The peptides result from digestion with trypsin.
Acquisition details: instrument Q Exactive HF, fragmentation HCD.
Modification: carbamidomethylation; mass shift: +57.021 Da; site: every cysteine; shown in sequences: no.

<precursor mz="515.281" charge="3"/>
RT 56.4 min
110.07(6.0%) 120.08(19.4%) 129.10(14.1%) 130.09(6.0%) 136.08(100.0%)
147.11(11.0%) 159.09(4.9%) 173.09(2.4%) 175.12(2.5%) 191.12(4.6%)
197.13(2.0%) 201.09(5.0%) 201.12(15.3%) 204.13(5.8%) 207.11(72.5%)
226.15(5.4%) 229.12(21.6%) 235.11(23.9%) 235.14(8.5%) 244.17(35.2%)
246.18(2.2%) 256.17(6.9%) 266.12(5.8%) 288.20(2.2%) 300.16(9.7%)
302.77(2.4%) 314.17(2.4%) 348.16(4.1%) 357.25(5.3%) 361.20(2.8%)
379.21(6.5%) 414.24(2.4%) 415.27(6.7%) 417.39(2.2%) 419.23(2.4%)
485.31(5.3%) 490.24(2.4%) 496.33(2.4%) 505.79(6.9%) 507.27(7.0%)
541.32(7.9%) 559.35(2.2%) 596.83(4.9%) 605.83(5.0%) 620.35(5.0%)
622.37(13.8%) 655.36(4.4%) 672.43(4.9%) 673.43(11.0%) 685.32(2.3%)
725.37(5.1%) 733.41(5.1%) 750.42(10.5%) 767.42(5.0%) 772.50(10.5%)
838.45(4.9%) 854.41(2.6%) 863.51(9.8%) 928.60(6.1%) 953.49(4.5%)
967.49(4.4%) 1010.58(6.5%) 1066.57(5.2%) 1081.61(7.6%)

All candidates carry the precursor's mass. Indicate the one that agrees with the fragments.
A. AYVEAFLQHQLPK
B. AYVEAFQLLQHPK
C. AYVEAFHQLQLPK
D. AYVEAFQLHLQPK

(A)
Matching the b and y ions to the spectrum gives 14 for A, 12 for B, 12 for C and 12 for D.

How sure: confident, 99%
Marked peaks: y1 = 147.11; y2 = 244.17; y3 = 357.25; y4 = 485.31; y5 = 622.37; y6 = 750.42; y7 = 863.51; y8 = 1010.58; y8++ = 505.79; y9 = 1081.61; y9++ = 541.32; y10++ = 605.83; y11++ = 655.36; b2 = 235.11; y1-H2O = 129.10; y1-NH3 = 130.09; y2-H2O = 226.15; y6-NH3 = 733.41; y10-H2O++ = 596.83; a2 = 207.11; internal EA-CO = 173.09; internal EA = 201.09; internal VE-CO = 201.12; internal VE = 229.12; internal QH = 266.12; internal VEA = 300.16; internal EAF = 348.16; internal LQH = 379.21; internal LQHQ = 507.27; H immonium = 110.07; F immonium = 120.08; Y immonium = 136.08